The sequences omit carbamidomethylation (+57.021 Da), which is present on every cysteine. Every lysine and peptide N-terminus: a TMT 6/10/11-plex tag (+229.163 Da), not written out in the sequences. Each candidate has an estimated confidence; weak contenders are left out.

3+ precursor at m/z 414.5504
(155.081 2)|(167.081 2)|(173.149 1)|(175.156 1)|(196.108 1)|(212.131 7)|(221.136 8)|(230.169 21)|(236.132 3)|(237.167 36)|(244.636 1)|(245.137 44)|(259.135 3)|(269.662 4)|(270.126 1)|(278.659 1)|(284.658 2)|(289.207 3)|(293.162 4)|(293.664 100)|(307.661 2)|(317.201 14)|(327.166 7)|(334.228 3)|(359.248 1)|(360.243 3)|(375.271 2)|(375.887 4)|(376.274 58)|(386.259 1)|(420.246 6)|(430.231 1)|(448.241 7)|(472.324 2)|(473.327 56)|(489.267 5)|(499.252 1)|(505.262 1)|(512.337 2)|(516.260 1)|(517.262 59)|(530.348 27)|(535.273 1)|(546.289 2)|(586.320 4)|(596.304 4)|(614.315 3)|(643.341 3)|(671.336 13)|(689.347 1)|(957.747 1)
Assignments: 155.081: PG internal; 230.169: tag ion; 237.167: y2^2+; 289.207: a1; 317.201: b1; 359.248: y1-NH3; 376.274: y1; 420.246: a2; 430.231: b2-H2O; 448.241: b2; 473.327: y2; 512.337: y3-H2O; 517.262: b3-H3PO4; 530.348: y3; 614.315: b4-H3PO4; 671.336: b5-H3PO4
Proposed peptide: SMS(ph)PGPK (confident, 99%)
Modified residues: phosphorylation on S3; Formula: C45[13C]8H91N10[15N]2O17PS; Precursor mass error: +0.1 ppm; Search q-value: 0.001; From protein: Uncharacterized protein (CHLRE_15g639100v5, A0A2K3CWR1); Protein positions: 326-332; Species: Chlamydomonas reinhardtii

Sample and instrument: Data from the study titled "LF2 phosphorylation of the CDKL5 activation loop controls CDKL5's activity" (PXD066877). The sample analysed here came from Chlamydomonas reinhardtii. Flagella proteins separated by SDS-PAGE, in-gel trypsin digestion, TMT 6-plex labelling, high-pH reversed-phase fractionation (8 fractions) or Fe-NTA phosphopeptide enrichment; nanoLC C18 on Q Exactive Plus or Orbitrap Fusion. Sample details: method: TMT 6-plex, Q Exactive Plus. Proteolysis was carried out with trypsin. Method used for fragmentation: HCD.